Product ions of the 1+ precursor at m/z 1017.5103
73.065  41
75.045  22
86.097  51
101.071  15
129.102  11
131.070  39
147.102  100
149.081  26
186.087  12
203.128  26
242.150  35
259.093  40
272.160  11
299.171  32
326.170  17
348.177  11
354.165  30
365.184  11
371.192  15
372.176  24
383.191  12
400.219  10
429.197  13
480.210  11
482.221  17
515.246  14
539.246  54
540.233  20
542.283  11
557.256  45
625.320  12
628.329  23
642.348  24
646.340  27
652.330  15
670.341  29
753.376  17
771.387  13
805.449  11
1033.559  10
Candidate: EEIQGLTDL [99%]
Formula: C43H72N10O18
Matched intensity: 56%
Cleavages seen: 5 of 8
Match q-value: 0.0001
Species: Homo sapiens
Observed mass: 1016.503 Da
Order taken from the database: Q4-G5, D8-L9
Annotated peaks: 86.097 -> imm(L/I); 101.071 -> imm(Q); 186.087 -> internal-QG; 242.150 -> internal-IQ; 259.093 -> b2; 272.160 -> internal-GLT; 299.171 -> internal-IQG; 348.177 -> y3; 371.192 -> internal-EIQ; 372.176 -> b3; 400.219 -> internal-QGLT; 482.221 -> b4-H2O; 539.246 -> b5-H2O; 540.233 -> b5-NH3; 557.256 -> b5; 628.329 -> y6-H2O; 642.348 -> a6; 646.340 -> y6; 652.330 -> b6-H2O; 670.341 -> b6; 753.376 -> b7-H2O; 771.387 -> b7

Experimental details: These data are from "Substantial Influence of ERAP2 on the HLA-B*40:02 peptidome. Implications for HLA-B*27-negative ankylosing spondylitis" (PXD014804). Sample species: Homo sapiens. Conditions of this sample: strain: HMy2.C1R transfected with HLA-B*40:02; material: B lymphoblastoid cells; extract: HLA class I-bound peptides (W6/32 immunoaffinity, acid elution). No protease was used to prepare these peptides. The instrument in this experiment was Q Exactive; ions were fragmented by HCD.